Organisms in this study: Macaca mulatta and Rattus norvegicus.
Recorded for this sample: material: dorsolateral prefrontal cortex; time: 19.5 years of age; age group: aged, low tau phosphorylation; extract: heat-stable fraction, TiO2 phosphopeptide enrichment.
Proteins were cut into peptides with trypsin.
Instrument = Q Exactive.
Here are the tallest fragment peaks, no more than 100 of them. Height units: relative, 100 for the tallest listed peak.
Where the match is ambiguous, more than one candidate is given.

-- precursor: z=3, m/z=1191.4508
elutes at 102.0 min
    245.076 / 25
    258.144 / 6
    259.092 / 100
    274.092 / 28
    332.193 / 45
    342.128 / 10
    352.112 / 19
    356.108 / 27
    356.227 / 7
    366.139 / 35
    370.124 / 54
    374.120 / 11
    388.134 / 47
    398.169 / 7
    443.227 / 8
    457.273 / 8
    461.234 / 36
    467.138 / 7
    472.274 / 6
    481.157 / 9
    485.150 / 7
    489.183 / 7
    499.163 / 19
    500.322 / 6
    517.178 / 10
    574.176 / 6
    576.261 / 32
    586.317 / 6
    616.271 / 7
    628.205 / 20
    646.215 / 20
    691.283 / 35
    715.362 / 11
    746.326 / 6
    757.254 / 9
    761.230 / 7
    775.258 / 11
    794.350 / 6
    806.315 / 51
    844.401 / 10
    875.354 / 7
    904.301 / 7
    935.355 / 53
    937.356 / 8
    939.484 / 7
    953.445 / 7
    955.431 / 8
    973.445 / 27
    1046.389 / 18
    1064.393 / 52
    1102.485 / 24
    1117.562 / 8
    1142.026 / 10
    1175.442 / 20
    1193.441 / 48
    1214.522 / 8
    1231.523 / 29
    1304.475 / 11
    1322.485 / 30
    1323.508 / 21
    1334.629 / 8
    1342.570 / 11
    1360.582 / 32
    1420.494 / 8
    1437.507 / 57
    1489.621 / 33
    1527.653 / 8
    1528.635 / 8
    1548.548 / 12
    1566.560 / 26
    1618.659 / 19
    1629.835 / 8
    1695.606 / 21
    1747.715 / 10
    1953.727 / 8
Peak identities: none
Match: not identified
Precursor neutral mass: 3571.331 Da